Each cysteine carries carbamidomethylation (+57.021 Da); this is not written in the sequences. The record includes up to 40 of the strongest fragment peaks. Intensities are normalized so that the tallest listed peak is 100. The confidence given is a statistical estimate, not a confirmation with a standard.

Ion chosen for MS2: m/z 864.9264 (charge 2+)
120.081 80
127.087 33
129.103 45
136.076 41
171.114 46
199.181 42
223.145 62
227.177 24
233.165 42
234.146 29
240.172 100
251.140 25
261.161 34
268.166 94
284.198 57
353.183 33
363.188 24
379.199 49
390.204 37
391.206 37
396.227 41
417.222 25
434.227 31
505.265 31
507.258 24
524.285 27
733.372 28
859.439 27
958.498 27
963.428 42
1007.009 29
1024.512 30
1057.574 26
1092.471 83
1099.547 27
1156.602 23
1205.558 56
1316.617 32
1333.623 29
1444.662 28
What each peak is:
| m/z | ion |
|---|---|
| 120.08 | F immonium |
| 199.18 | a2 |
| 391.21 | y3-18 |
| 1024.51 | y10 |
| 227.18 | b2 |
Best hit: IISMEMGSDIGSVFSR
Chance of being right: 60%

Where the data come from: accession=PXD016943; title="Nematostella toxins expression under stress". The biological material was derived from Nematostella vectensis. Recorded for this sample: material: whole polyps (3 females pooled); strain: North Carolina population; treatment: control (20 °C, normal conditions). Protease for the digest: trypsin. Spectra from Q Exactive, fragmentation method HCD.